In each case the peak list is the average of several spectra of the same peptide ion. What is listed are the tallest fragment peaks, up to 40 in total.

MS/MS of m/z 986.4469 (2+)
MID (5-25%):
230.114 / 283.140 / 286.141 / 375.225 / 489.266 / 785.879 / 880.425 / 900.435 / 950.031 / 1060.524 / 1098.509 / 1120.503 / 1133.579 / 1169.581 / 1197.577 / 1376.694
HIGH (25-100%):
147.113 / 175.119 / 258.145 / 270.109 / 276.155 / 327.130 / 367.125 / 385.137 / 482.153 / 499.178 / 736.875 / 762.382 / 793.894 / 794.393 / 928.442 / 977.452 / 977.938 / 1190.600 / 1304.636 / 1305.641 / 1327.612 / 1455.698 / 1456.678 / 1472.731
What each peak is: 147.113 = y1 | 258.145 = y2-H2O | 270.109 = b3 | 276.155 = y2 | 283.140 = PAN internal | 367.125 = b4-H2O | 375.225 = y3 | 385.137 = b4 | 482.153 = b5-H2O | 489.266 = y4 | 736.875 = y13^2 | 785.879 = y14-NH3^2 | 794.393 = y14^2 | 880.425 = y7 | 900.435 = y16^2 | 977.452 = precursor-H2O^2 | 977.938 = precursor-NH3^2 | 1133.579 = y9 | 1190.600 = y10 | 1304.636 = y11 | 1305.641 = y11 iso1 | 1455.698 = y13-NH3 | 1456.678 = y13-NH3 iso1 | 1472.731 = y13
Proposed sequence: DGPDN[Deamidated]PANGPRPMYNVEK
Chance of being right: 0.95
Alternative assignments: DGPDNPAN[Deamidated]GPRPMYNVEK [0.05]
The fragments leave the site open.
Modified residues: deamidation on N5
Theoretical neutral mass: 1970.8792 Da
Matched intensity: 65%
Order taken from the database: D1-G2, P6-A7, P10-R11, P12-Y14

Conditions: Sample species: Escherichia coli. Fragmentation by HCD.